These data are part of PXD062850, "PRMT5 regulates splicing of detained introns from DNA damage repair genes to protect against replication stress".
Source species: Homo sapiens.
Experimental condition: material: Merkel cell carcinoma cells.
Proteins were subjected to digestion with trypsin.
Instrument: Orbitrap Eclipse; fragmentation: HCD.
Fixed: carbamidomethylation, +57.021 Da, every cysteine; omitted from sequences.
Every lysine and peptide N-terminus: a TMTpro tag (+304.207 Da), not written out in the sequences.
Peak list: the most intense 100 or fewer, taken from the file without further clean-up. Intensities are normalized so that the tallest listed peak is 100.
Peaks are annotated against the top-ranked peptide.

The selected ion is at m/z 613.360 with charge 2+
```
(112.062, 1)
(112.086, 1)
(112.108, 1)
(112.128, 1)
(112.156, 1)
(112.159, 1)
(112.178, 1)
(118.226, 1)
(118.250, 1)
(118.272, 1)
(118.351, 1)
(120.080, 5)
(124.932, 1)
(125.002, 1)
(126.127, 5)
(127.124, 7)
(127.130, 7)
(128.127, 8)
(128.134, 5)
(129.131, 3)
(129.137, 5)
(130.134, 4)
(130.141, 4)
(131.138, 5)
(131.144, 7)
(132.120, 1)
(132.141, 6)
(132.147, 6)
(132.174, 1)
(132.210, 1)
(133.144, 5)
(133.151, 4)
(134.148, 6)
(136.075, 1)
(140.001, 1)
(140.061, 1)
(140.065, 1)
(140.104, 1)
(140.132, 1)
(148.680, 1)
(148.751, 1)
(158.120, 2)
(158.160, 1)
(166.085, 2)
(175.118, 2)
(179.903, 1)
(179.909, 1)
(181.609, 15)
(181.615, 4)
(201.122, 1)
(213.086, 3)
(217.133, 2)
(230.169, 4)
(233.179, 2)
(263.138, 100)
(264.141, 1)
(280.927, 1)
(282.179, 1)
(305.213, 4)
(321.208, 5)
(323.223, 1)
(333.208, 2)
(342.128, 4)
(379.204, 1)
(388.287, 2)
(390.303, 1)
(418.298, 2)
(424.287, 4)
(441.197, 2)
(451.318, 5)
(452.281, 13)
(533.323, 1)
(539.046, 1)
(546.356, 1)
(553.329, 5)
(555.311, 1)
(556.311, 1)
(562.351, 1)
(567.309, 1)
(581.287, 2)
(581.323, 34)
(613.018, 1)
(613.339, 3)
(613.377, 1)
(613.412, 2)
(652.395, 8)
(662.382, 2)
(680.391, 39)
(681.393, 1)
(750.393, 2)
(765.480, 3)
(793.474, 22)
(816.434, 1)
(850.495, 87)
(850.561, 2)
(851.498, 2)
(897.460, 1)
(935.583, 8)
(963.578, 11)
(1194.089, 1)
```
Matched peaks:
y2: 263.14
b5: 850.50
b3: 680.39
b2: 581.32
b4: 793.47
b1: 452.28
b6: 963.58
a3: 652.40
a6: 935.58
reporter: 128.13
reporter: 127.13
reporter: 131.14
reporter: 127.12
reporter: 134.15
reporter: 132.14
reporter: 132.15
a2: 553.33
reporter: 133.14
reporter: 129.14
reporter: 126.13
reporter: 131.14
reporter: 128.13
immonium F: 120.08
reporter: 130.13
reporter: 130.14
reporter: 133.15
cleaved tag: 305.21
a1: 424.29
reporter: 129.13
a4: 765.48
b5 M+1: 851.50
b3-18: 662.38
y1: 166.09
y2 M+1: 264.14
b3 M+1: 681.39
Best hit: FEVLGIPF
Certainty: very strong
Elemental formula: C55[13C]7H93N9[15N]2O14
Theoretical neutral mass: 1224.7079 Da
Matched intensity: 80%
Bonds covered: 7 of 7
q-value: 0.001
Protein match: Ras-related protein Rab-34 (RAB34, Q9BZG1)
Position in protein: 94-101
Precursor neutral mass: 1224.705 Da
Termini: one end was not made by the enzyme
Stretches of unproven order: none